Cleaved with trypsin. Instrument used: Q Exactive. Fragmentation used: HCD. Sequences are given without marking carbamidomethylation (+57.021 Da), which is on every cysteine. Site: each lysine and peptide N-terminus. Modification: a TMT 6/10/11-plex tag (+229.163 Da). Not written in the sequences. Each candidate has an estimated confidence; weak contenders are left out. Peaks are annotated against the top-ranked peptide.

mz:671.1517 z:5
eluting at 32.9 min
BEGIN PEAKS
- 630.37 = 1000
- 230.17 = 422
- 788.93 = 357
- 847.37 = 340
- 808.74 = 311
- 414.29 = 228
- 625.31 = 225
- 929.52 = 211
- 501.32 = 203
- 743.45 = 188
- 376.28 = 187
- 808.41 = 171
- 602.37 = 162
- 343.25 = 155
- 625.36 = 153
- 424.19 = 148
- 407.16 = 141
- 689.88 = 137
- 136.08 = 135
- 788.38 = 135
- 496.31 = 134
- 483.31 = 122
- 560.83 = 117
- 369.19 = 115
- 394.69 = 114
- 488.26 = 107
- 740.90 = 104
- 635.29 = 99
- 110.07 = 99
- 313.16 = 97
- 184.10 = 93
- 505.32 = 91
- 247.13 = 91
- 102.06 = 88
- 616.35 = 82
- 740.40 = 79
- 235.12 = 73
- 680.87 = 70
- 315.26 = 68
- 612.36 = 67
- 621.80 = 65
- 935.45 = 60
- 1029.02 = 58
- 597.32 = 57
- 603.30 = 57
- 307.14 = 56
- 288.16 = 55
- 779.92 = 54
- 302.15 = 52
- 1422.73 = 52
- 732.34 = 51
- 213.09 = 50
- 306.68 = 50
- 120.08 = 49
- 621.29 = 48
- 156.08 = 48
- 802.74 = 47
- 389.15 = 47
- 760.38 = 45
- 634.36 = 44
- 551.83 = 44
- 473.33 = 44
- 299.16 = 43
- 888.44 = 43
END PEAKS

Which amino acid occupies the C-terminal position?
That is lysine (K).

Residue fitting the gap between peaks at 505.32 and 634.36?
The observed gap, 129.04, agrees with the residue mass of glutamate (E), 129.04.

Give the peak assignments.
376.28 y1; 505.32 y2; 634.36 y3; 496.31 y4++; 560.83 y5++; 625.36 y6++; 689.88 y7++; 740.40 y8++; 788.93 y9++; 808.41 y16+++; 343.25 b1; 414.29 b2; 501.32 b3; 630.37 b4; 743.45 b5; 929.52 b7; 888.44 b14++; 616.35 y3-H2O; 551.83 y5-H2O++; 680.87 y7-H2O++; 779.92 y9-H2O++; 483.31 b3-H2O; 612.36 b4-H2O; 315.26 a1; 473.33 a3; 602.37 a4; 213.09 internal DP; 235.12 internal PH; 369.19 internal PDR; 603.30 internal PDRPH; 732.34 internal PDRPHE; 102.06 imm(E); 110.07 imm(H); 230.17 intact tag; 740.90 y8++ M+1; 808.74 y16+++ M+1

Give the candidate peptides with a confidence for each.
LASELADPDRPHEDPTEEEKEEK, 99%

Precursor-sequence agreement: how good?
Taking 671.1490 as the calculated m/z, the error equals +4.0 ppm.

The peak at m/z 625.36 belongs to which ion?
The ion y6++ accounts for m/z 625.36: the last 6 residues (EEKEEK), charge 2+.

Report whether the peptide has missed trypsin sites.
Missed after K20; count 1.